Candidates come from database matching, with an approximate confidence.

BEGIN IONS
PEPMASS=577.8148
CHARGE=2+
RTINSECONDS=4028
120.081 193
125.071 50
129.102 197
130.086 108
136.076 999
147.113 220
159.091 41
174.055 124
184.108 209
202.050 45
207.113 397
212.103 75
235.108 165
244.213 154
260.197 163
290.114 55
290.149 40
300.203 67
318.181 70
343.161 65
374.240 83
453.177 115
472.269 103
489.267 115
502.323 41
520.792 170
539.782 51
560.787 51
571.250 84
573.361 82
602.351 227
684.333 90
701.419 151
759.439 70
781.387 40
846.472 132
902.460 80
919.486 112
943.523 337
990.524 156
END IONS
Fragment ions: {"147.11": "y(1) +K", "260.20": "y(2) +I", "502.32": "y(4) +EI", "573.36": "y(5) +A", "759.44": "y(6) +W", "846.47": "y(7) +S", "943.52": "y(8) +P", "472.27": "y(8)++", "520.79": "y(9)++ +P", "212.10": "b(2) +NP", "129.10": "y(1)-H2O", "130.09": "y(1)-NH3", "184.11": "a(2)", "571.25": "int. PSWAE", "684.33": "int. PSWAEI", "159.09": "immonium W"}
Best hit: NPPSWAEIIK
Match confidence: 99%
Other contenders: none found
Modified residues: none
Elemental formula: C54H83N13O15
Calculated mass: 1153.6132 Da
Error: +1.6 ppm
Cleavages seen: 8 of 9
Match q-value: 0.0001
Neutral mass: 1153.615 Da
Order taken from the database: E7-I8

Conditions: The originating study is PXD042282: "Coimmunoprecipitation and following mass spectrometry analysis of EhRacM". Material from Entamoeba histolytica HM-1:IMSS was analysed. Enzyme used for proteolysis: trypsin. The instrument was Orbitrap Fusion Lumos.